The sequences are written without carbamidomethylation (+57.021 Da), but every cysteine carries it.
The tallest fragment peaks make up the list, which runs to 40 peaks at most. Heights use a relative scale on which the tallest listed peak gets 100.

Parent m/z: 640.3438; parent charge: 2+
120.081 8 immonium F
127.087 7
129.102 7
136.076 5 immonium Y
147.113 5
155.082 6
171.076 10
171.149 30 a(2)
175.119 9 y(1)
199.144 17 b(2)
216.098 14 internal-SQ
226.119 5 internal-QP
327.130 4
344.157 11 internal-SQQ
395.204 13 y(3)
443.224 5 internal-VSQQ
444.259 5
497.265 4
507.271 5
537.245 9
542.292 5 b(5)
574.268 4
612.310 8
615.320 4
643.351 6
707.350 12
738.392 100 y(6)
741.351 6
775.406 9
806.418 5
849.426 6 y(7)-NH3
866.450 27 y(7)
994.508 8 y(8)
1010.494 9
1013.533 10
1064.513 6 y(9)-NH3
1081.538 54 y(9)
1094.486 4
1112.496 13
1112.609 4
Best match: VVSQQPFVGYR
ID confidence: 99%
Could also be: none
Modifications: none
Chemical formula: C59H90N16O16
Matched intensity: 68%
Backbone bonds with an ion: 6 of 10
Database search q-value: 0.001
Organism: Homo sapiens
Probably mixed in: TASARPVSSVGVVGLGTM[Oxidation]GR (3+, m/z 640.01): y(5) 537.245, y(7) 707.350, y(8) 806.418, b(11) 1013.533, b(12) 1112.609

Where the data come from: The analysed material came from Homo sapiens. Digest: trypsin. The fragmentation method was HCD, and the measurements were made on Orbitrap Fusion Lumos.